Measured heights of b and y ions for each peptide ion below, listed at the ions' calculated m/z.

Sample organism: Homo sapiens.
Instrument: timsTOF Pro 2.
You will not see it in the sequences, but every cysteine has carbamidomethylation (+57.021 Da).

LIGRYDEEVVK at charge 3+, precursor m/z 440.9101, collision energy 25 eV
246.1812   69 "y2"; 345.2496   45 "y3"; 519.2667   80 "y8 2+"; 547.7775   82 "y9 2+"; 603.3348   100 "y5"; 604.3195   64 "y10 2+"

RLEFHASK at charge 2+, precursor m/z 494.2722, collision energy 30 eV
270.1924   100 "b2"; 305.1819   78 "y3"; 399.2350   39 "b3"; 546.3035   77 "b4"; 683.3624   34 "b5"; 754.3995   50 "b6";
841.4315   97 "b7"

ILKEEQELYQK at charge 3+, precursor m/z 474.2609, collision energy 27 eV
275.1714   98 "y2"; 355.2704   82 "b3"; 438.2347   96 "y3"; 551.3188   20 "y4"; 597.8037   80 "y9 2+"; 613.3555   21 "b5";
654.3457   20 "y10 2+"; 680.3614   55 "y5"; 741.4141   64 "b6"; 870.4567   21 "b7"; 937.4625   20 "y7"; 1066.5051   100 "y8"

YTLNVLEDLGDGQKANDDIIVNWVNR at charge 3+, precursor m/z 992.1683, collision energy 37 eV
265.1183   21 "b2"; 388.2303   47 "y3"; 492.2453   56 "b4"; 574.3096   50 "y4"; 591.3137   39 "b5"; 688.3525   78 "y5";
704.3978   11 "b6"; 778.9126   22 "y13 2+"; 787.4210   82 "y6"; 833.4404   78 "b7"; 871.4526   9 "y15 2+"; 900.5050   50 "y7";
923.9445   22 "b17 2+"; 948.4673   23 "b8"; 957.4769   39 "y17 2+"; 981.4580   21 "b18 2+"; 1014.0189   50 "y18 2+"; 1038.0000   100 "b19 2+";
1071.5323   38 "y19 2+"; 1094.5420   26 "b20 2+"; 1128.6160   47 "y9"; 1136.0536   39 "y20 2+"; 1144.0763   56 "b21 2+"; 1192.5957   57 "y21 2+";
1242.1299   51 "y22 2+"; 1299.1514   68 "y23 2+"; 1343.6716   9 "b24 2+"; 1355.6934   20 "y24 2+"; 1357.6859   39 "y11"

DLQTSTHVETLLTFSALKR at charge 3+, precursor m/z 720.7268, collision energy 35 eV
411.7452   74 "y7 2+"; 487.3351   44 "y4"; 574.3671   100 "y5"; 575.3531   31 "y10 2+"; 689.4086   34 "y12 2+"; 720.3724   88 "b13 2+";
721.4355   11 "y6"; 757.9381   59 "y13 2+"; 783.3632   24 "b7"; 822.4832   56 "y7"; 902.5018   66 "y16 2+"; 935.5673   23 "y8";
966.5311   25 "y17 2+"; 1048.6514   11 "y9"; 1225.6060   16 "b11"; 1278.7416   23 "y11"

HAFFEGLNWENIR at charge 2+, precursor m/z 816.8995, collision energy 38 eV
356.1717   71 "b3"; 402.2459   45 "y3"; 503.2401   20 "b4"; 531.2885   84 "y4"; 632.2827   100 "b5"; 831.4108   22 "y6";
1001.5163   85 "y8"; 1130.5588   18 "y9"; 1277.6273   98 "y10"; 1345.5961   42 "b11"; 1424.6957   44 "y11"

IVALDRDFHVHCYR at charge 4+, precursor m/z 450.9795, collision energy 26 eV
318.1396   53 "y4 2+"; 338.1823   20 "y2"; 367.6738   46 "y5 2+"; 436.2032   26 "y6 2+"; 498.2129   96 "y3"; 509.7374   40 "y7 2+";
512.3079   34 "b5"; 635.2719   86 "y4"; 645.3015   52 "y9 2+"; 702.8149   24 "y10 2+"; 734.3403   100 "y5"; 794.8755   44 "y12 2+";
871.3992   21 "y6"